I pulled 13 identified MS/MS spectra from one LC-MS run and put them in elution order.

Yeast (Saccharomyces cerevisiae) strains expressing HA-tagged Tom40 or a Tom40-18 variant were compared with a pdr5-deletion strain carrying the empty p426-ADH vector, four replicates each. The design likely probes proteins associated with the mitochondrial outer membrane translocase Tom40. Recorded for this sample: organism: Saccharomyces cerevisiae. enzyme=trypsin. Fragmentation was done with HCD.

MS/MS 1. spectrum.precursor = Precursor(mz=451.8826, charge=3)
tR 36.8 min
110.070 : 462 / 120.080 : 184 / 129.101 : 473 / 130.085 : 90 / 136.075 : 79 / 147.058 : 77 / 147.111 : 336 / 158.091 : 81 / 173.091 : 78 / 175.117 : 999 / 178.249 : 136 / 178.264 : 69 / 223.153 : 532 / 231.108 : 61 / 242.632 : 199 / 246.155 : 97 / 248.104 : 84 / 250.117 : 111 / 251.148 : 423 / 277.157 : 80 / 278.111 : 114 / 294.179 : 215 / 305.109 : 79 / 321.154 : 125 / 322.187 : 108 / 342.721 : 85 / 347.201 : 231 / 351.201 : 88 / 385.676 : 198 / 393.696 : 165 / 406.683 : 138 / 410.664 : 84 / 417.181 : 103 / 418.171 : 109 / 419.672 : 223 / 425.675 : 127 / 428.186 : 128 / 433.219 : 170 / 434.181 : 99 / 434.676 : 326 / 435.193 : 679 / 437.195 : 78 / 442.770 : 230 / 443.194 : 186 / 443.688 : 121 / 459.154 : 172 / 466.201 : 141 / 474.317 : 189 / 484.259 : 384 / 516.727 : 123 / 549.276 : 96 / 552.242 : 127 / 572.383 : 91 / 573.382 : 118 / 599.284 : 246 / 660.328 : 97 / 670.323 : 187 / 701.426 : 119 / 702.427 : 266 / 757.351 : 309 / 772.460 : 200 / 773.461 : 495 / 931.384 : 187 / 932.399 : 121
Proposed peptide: HLATC[+71.0371]SADHTAR
Confidence in the match: highly likely, 90%
Next best: none found
Annotation: 110.070 is Imm-H; 158.091 is y1-NH3; 175.117 is y1; 223.153 is a2; 242.632 is y4^2+; 246.155 is y2; 251.148 is b2; 322.187 is b3; 347.201 is y3; 466.201 is y8^2+; 484.259 is y4; 516.727 is y9^2+; 552.242 is y10^2+; 599.284 is y5; 670.323 is y6; 757.351 is y7; 931.384 is y8

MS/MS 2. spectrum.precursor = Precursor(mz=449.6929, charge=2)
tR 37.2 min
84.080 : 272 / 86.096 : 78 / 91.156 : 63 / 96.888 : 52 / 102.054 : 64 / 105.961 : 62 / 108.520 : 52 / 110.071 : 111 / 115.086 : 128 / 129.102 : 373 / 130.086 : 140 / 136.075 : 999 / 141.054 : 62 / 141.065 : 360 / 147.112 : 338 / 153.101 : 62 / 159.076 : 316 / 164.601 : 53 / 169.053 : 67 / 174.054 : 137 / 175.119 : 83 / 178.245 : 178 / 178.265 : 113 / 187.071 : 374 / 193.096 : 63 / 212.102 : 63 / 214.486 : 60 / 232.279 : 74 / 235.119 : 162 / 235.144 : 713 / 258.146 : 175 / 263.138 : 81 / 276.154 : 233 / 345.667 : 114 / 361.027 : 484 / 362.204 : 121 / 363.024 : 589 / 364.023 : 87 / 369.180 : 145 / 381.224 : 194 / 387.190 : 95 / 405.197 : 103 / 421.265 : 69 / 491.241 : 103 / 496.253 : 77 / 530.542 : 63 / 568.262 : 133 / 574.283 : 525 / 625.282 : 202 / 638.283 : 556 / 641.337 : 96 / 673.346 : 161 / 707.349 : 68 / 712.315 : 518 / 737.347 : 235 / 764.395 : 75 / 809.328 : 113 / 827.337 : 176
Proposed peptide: ADSGYEEK
Confidence in the match: almost certain, 99%
Next best: none found
Elemental formula: C37H55N9O17; Calculated monoisotopic mass: 897.3716 Da; Precursor error: -0.4 ppm; Intensity explained: 41%
Annotation: 84.080 is Imm-K-NH3; 102.054 is Imm-E; 129.102 is y1-H2O; 130.086 is y1-NH3; 136.075 is Imm-Y; 147.112 is y1; 159.076 is a2; 187.071 is b2; 258.146 is y2-H2O; 276.154 is y2; 387.190 is y3-H2O; 405.197 is y3; 568.262 is y4; 625.282 is y5; 712.315 is y6; 809.328 is y7-H2O; 827.337 is y7

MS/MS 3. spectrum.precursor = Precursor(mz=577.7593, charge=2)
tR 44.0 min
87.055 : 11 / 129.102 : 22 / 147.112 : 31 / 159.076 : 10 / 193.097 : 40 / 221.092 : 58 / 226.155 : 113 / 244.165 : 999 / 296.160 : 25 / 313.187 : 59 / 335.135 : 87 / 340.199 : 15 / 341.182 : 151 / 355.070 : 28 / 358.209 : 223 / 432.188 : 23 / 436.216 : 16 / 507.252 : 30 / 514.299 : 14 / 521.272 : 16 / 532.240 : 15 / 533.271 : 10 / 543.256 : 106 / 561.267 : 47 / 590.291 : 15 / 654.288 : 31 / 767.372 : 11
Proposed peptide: SADNLM[Oxidation]ASSSR
Confidence in the match: highly likely, 90%
Next best: none found
Elemental formula: C43H75N15O20S; Calculated monoisotopic mass: 1153.5034 Da; Precursor error: +0.6 ppm; Intensity explained: 6%
Annotation: 87.055 is Imm-N; 159.076 is b2; 436.216 is y4; 507.252 is y5; 590.291 is y6-CH4SO; 654.288 is y6; 767.372 is y7

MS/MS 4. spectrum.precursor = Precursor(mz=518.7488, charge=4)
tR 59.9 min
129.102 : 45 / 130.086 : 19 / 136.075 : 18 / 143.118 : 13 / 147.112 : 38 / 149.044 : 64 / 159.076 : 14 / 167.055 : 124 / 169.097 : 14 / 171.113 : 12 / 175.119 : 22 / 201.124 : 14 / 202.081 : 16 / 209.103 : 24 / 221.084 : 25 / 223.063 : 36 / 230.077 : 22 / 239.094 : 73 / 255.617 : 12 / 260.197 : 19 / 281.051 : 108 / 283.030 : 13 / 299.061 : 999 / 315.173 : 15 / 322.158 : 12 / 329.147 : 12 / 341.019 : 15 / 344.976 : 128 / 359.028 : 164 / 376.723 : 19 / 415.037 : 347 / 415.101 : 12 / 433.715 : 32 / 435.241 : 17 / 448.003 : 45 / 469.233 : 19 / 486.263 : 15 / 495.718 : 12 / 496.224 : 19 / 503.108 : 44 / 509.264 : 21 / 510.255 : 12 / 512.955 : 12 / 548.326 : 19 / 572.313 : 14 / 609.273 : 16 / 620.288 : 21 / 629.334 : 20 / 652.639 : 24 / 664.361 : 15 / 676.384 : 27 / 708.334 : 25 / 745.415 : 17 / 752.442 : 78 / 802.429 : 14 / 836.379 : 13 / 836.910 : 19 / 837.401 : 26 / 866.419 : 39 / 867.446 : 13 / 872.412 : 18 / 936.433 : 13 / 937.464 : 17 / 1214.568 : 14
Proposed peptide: VNDADNTKEDSMGANHILK
Confidence in the match: highly likely, 90%
Next best: none found
Elemental formula: C84H138N26O33S; Calculated monoisotopic mass: 2070.9640 Da; Precursor error: +1.0 ppm; Intensity explained: 10%
Annotation: 129.102 is y1-H2O; 130.086 is y1-NH3; 147.112 is y1; 260.197 is y2; 329.147 is b3; 376.723 is y7^2+; 620.288 is y17^3+; 752.442 is y7; 836.910 is y15^2+; 872.412 is y16^2+; 1214.568 is y11

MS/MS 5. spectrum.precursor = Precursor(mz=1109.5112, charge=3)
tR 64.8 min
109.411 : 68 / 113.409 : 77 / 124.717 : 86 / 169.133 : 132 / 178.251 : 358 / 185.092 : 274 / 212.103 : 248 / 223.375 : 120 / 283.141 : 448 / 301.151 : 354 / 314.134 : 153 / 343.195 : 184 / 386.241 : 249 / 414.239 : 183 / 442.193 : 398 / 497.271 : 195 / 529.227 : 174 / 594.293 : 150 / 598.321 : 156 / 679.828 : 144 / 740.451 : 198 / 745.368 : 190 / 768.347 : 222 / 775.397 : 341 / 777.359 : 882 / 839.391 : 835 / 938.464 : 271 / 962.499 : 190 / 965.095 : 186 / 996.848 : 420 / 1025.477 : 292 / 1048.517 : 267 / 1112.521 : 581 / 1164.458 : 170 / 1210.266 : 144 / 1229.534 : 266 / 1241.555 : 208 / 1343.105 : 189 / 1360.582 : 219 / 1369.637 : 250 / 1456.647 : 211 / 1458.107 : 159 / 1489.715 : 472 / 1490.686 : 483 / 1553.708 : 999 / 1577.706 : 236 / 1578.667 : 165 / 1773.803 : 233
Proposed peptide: AASALTESSDNEKDASPVPSEQSSVSSAM[Oxidation]SNVK
Confidence in the match: highly likely, 90%
Next best: none found
Elemental formula: C133H220N38O59S; Calculated monoisotopic mass: 3325.5104 Da; Precursor error: +0.4 ppm; Intensity explained: 69%
Annotation: 185.092 is int(SP); 212.103 is b3-H2O; 283.141 is b4-H2O; 301.151 is b4; 314.134 is int(PSE); 343.195 is y3-NH3; 386.241 is a5; 414.239 is b5; 442.193 is int(PSEQ); 497.271 is b6-H2O; 529.227 is int(PSEQS); 594.293 is y5; 768.347 is y15-H2O^2+; 775.397 is y8-CH4SO; 777.359 is y15^2+; 839.391 is y8; 938.464 is y9; 1025.477 is y10; 1112.521 is y11; 1369.637 is y13; 1456.647 is y14; 1489.715 is y15-CH4SO; 1490.686 is b15; 1553.708 is y15; 1577.706 is b16; 1773.803 is b18

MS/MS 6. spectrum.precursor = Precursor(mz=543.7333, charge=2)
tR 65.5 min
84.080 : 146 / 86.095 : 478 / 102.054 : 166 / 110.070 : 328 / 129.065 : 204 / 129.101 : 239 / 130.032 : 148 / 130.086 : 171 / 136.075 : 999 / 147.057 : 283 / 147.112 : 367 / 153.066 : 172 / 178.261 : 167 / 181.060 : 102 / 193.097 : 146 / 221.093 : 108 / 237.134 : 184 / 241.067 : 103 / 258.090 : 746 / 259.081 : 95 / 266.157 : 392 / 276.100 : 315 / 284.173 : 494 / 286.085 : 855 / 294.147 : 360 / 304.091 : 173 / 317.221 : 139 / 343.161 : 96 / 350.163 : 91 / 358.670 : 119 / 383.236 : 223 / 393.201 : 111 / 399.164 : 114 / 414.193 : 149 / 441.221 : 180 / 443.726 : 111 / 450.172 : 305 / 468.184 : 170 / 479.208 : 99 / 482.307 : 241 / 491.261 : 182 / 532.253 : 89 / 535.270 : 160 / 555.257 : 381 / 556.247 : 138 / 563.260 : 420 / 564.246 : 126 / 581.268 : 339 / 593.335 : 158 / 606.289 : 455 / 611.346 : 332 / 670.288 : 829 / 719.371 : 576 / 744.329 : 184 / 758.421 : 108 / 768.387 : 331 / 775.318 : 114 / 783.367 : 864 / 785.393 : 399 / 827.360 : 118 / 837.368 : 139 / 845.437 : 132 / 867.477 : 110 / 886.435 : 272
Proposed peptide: EC[+71.0371]LDNFM[+15.9949]K
Confidence in the match: highly likely, 90%
Next best: none found
Annotation: 84.080 is Imm-K-NH3; 86.095 is Imm-L/I; 102.054 is a1; 129.101 is y1-H2O; 130.086 is y1-NH3; 147.112 is y1; 276.100 is a2; 286.085 is b2-H2O; 294.147 is y2; 304.091 is b2; 343.161 is int(LDN); 399.164 is b3-H2O; 441.221 is y3; 479.208 is y7^2+; 491.261 is y4-CH4SO; 555.257 is y4; 606.289 is y5-CH4SO; 670.288 is y5; 719.371 is y6-CH4SO; 783.367 is y6

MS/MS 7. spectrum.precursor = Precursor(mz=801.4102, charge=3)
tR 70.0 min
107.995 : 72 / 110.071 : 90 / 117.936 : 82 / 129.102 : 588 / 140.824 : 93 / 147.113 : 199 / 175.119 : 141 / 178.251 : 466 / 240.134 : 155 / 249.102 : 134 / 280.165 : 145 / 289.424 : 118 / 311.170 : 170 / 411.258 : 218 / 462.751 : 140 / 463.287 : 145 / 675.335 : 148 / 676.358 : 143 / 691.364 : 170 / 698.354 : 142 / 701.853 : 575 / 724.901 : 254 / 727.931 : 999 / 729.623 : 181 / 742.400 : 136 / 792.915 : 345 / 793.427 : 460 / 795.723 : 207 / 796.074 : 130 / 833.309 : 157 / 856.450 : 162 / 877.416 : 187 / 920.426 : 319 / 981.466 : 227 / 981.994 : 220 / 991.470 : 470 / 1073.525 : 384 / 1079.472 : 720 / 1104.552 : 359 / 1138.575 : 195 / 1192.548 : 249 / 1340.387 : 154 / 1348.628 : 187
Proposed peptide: KQAIETANKADQLANDTENSLK
Confidence in the match: highly likely, 90%
Next best: none found
Elemental formula: C99H168N30O39; Calculated monoisotopic mass: 2401.2085 Da; Precursor error: +0.1 ppm; Intensity explained: 33%
Annotation: 129.102 is y1-H2O; 147.113 is y1; 240.134 is b2-NH3; 311.170 is b3-NH3; 691.364 is y6; 742.400 is b7; 795.723 is prec-NH3^3+; 856.450 is b8; 920.426 is y8; 981.466 is y18^2+; 991.470 is y9; 1073.525 is y20^2+; 1104.552 is y10
Likely interfering peptide: ISPLLSDSNASSQQR (2+, m/z 801.91): 175.119 is y1; 411.258 is b4; 877.416 is y8; 1079.472 is y10; 1192.548 is y11

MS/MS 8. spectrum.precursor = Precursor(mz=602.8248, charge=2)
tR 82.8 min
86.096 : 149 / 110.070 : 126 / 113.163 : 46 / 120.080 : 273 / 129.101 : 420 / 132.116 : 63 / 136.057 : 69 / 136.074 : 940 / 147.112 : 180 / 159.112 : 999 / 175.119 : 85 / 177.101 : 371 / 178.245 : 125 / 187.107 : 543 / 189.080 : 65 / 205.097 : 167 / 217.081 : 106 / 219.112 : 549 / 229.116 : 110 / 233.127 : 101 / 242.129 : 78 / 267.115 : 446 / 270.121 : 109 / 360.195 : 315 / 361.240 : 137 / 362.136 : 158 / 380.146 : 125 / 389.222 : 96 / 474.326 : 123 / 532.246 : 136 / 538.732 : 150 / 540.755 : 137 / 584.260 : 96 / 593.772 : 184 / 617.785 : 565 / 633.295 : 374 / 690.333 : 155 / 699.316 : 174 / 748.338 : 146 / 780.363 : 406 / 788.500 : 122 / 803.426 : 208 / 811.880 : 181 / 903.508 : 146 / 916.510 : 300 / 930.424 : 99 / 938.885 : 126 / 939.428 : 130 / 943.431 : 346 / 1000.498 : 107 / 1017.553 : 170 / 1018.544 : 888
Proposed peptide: SVDDSNILTLK
Confidence in the match: almost certain, 99%
Next best: none found
Elemental formula: C51H89N13O20; Calculated monoisotopic mass: 1203.6347 Da; Precursor error: +0.3 ppm; Intensity explained: 29%
Annotation: 86.096 is Imm-L/I; 129.101 is y1-H2O; 147.112 is y1; 159.112 is a2; 187.107 is b2; 361.240 is y3; 474.326 is y4; 903.508 is y8; 1018.544 is y9

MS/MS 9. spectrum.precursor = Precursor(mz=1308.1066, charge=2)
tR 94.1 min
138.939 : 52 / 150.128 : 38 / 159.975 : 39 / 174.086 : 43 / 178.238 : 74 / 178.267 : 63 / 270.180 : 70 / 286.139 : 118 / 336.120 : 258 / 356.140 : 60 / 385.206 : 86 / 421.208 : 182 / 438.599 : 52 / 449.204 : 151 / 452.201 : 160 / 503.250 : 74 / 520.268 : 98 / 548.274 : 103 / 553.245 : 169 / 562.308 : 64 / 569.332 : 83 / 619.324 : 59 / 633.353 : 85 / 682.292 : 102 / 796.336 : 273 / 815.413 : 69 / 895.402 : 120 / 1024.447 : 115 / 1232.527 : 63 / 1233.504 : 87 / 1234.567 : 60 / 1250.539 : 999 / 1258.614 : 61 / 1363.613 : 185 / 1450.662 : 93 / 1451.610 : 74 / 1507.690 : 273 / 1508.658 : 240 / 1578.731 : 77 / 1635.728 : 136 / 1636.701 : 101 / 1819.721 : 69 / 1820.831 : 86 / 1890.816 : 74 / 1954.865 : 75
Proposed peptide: YDGIVLATM[+15.9949]GAGSLPEEVNETC[+71.0371]MK
Confidence in the match: highly likely, 90%
Next best: none found
Annotation: 270.180 is int(GIV); 286.139 is int(DGI); 336.120 is b3; 385.206 is int(DGIV); 421.208 is a4; 449.204 is b4; 452.201 is y3; 548.274 is b5; 553.245 is y4; 682.292 is y5; 796.336 is y6; 895.402 is y7; 1024.447 is y8; 1232.527 is y10-H2O; 1233.504 is y10-NH3; 1250.539 is y10; 1363.613 is y11; 1450.662 is y12; 1507.690 is y13; 1578.731 is y14; 1635.728 is y15; 1954.865 is y18

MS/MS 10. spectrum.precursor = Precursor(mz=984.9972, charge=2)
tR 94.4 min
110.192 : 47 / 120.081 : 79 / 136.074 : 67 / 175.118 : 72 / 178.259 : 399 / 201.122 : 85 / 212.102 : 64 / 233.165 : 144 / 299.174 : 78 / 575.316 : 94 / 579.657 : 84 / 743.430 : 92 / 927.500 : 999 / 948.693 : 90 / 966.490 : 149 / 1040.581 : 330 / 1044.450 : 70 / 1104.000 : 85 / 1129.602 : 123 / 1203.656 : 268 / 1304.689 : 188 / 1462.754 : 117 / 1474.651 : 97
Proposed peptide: FLMDGTTYLPSNGGIVQR
Confidence in the match: highly likely, 90%
Next best: none found
Elemental formula: C87H137N23O27S; Calculated monoisotopic mass: 1967.9775 Da; Precursor error: +1.2 ppm; Intensity explained: 59%
Annotation: 120.081 is Imm-F; 136.074 is Imm-Y; 175.118 is y1; 233.165 is a2; 927.500 is y9; 1040.581 is y10; 1203.656 is y11; 1304.689 is y12; 1462.754 is y14

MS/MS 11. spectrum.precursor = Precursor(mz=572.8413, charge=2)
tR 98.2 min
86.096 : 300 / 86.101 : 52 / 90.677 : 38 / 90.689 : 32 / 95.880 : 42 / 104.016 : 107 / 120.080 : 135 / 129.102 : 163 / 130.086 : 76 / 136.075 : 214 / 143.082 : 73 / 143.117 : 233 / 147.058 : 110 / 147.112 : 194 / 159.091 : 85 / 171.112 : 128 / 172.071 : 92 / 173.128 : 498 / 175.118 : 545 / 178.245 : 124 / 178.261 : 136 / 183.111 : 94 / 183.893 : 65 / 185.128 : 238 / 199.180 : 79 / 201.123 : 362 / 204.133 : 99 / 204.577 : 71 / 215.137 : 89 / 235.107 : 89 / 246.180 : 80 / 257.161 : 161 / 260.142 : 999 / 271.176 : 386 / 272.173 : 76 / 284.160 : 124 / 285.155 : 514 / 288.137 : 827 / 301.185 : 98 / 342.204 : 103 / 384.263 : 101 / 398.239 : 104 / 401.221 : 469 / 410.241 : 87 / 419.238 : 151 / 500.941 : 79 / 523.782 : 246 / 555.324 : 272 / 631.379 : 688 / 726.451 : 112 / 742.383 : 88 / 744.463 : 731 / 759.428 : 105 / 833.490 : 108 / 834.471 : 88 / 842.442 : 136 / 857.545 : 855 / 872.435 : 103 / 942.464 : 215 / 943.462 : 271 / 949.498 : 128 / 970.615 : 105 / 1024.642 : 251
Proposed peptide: C[+71.0371]LILGLGSIGK
Confidence in the match: highly likely, 90%
Next best: none found
Annotation: 86.096 is Imm-L/I; 129.102 is y1-H2O; 130.086 is y1-NH3; 143.117 is int(LG-CO); 147.058 is a1; 147.112 is y1; 171.112 is int(LG); 173.128 is int(SI-CO); 183.111 is int(SI-H2O); 201.123 is int(SI); 204.133 is y2; 260.142 is a2; 288.137 is b2; 401.221 is b3; 631.379 is y7; 726.451 is y8-H2O; 744.463 is y8; 857.545 is y9

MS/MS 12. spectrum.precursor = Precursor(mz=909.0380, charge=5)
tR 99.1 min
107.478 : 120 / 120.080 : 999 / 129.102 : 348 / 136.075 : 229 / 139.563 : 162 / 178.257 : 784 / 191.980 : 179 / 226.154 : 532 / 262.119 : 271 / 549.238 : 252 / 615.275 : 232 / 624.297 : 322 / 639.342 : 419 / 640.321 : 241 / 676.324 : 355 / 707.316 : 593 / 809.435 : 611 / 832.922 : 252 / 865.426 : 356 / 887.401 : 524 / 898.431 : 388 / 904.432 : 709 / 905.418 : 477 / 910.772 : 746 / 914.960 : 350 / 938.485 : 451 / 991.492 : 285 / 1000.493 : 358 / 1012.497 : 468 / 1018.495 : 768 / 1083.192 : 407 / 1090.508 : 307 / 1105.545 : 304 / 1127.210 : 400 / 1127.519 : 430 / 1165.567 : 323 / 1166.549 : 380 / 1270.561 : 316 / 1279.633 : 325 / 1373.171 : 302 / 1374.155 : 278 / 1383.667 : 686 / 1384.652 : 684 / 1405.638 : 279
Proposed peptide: YFTHASPTLFNAGTPKPQM[+15.9949]SSC[+71.0371]FLVAM[+15.9949]KEDSIEGIYDTLK
Confidence in the match: highly likely, 90%
Next best: none found
Annotation: 120.080 is Imm-F; 129.102 is y1-H2O; 136.075 is Imm-Y; 226.154 is int(PK); 262.119 is int(FN); 549.238 is b4; 639.342 is y5; 640.321 is b11^2+; 707.316 is b6; 809.435 is y7; 887.401 is b8-H2O; 904.432 is y23^3+; 905.418 is b8; 938.485 is y8; 1000.493 is b9-H2O; 1018.495 is b9; 1165.567 is b10; 1166.549 is y20-NH3^2+; 1279.633 is b11

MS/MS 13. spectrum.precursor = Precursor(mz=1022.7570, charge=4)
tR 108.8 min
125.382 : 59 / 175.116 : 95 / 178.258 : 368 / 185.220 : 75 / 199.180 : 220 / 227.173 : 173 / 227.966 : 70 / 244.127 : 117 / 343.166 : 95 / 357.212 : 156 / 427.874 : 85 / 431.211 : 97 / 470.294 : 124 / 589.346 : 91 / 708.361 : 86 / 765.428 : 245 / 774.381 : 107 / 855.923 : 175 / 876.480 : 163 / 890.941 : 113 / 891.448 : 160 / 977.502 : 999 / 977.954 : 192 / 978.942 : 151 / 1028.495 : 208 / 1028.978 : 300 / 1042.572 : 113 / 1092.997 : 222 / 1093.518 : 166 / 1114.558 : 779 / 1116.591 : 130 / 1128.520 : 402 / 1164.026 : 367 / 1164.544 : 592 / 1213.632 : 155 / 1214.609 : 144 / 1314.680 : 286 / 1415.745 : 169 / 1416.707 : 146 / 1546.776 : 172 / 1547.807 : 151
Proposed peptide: IISGVYSGVTTVELDNLAAETC[+71.0371]AYMTTVHPDYATLAAR
Confidence in the match: highly likely, 90%
Next best: none found
Annotation: 175.116 is y1; 199.180 is a2; 227.173 is b2; 244.127 is int(SGV); 357.212 is int(ISGV); 431.211 is int(TTVE); 470.294 is b5; 708.361 is y13^2+; 765.428 is y7; 876.480 is b9; 890.941 is y16^2+; 891.448 is y16^2+ 13C; 977.502 is y9; 977.954 is y17^2+; 1028.495 is y18^2+; 1092.997 is y19^2+; 1114.558 is y10; 1128.520 is y20^2+; 1164.026 is y21^2+; 1213.632 is y11; 1314.680 is y12; 1415.745 is y13; 1546.776 is y14